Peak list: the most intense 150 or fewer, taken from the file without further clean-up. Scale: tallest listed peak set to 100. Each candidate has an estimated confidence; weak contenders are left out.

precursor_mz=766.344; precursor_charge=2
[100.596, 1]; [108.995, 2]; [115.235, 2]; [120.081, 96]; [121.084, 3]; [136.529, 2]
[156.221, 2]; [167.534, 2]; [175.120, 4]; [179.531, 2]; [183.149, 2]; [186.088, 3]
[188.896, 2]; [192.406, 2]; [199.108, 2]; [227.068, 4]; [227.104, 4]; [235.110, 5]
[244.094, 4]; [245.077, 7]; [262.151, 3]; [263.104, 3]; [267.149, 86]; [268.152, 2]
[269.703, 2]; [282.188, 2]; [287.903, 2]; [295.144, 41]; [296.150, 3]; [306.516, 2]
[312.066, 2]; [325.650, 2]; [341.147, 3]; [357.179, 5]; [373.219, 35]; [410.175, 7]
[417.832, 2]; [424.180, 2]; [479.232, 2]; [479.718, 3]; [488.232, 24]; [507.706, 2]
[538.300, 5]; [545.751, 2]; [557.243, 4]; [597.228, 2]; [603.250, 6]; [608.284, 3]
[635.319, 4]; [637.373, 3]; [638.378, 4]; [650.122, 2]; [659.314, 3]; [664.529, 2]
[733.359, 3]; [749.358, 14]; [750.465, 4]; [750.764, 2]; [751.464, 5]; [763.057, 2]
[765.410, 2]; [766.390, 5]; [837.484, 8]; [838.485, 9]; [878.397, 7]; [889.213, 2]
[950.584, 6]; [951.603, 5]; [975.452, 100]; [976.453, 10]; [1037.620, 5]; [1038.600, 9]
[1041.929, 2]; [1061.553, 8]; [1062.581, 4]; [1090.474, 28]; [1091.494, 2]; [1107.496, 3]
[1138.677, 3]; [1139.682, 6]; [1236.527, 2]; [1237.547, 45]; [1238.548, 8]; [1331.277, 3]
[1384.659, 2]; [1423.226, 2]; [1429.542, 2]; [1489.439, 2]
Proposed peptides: {"FFFDPENFDPTR": 0.99}
Molecular formula: C73H94N16O21
Theoretical neutral mass: 1530.6779 Da
Intensity explained: 74%
Neutral mass: 1530.673 Da
Order taken from the database: F8-D9, P10-T11
Peaks accounted for: y1 +R 175.12 | y3 +PT 373.22 | y5 +FD 635.32 | y6 +N 749.36 | y7 +E 878.40 | y8 +P 975.45 | y8(2+) 488.23 | y9 +D 1090.47 | y9(2+) 545.75 | y10 +F 1237.55 | b2 +FF 295.14 | b4 +FD 557.24 | y8-H2O(2+) 479.23 | y8-NH3(2+) 479.72 | a2 267.15 | PT internal 199.11 | PE internal 227.10 | FD-CO internal 235.11 | EN internal 244.09 | FD internal 263.10 | PEN internal 341.15 | FFD internal 410.18 | immonium F 120.08 | immonium F M+1 121.08 | a2 M+1 268.15 | b2 M+1 296.15 | y8 M+1 976.45 | y10 M+1 1238.55

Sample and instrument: Sample species: Homo sapiens. Peptides were fragmented with HCD.